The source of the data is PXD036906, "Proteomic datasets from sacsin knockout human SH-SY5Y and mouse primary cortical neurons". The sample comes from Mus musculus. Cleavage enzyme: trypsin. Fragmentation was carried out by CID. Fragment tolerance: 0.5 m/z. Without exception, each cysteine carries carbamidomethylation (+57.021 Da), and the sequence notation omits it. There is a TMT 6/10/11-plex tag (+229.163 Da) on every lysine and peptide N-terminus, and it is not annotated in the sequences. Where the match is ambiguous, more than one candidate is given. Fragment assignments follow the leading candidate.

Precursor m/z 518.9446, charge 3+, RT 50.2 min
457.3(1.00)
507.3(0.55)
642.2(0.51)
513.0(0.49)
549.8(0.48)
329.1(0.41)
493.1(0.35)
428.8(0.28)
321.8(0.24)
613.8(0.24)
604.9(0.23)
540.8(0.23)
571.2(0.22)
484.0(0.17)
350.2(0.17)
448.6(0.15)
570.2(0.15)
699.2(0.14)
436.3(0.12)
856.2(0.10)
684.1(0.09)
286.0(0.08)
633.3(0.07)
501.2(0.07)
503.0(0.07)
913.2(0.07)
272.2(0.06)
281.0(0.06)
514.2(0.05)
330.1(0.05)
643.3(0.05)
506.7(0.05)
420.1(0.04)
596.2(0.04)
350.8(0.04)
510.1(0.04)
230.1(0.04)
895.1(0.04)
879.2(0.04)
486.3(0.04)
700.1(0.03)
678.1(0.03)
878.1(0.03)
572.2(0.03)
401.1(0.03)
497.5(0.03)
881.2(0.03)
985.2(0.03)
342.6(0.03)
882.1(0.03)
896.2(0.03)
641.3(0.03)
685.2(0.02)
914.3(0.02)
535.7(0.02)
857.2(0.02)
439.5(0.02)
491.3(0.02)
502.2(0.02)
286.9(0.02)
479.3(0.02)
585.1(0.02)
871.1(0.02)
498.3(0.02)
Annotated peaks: y2 at 272.2 | y3 at 329.1 | y9 at 856.2 | y9++ at 428.8 | y10++ at 493.1 | b3 at 401.1 | b5 at 571.2 | b6 at 699.2 | b12++ at 613.8 | b13++ at 642.2 | b12-H2O++ at 604.9 | precursor-H2O+++ at 513.0 | y9 iso1 at 857.2
Likeliest peptide: GGGLGQGVQGDAGPR - moderate; GGGLGQGVQDGAGPR - very low
These differ by one swap of neighbours.
Neutral mass: 1553.812 Da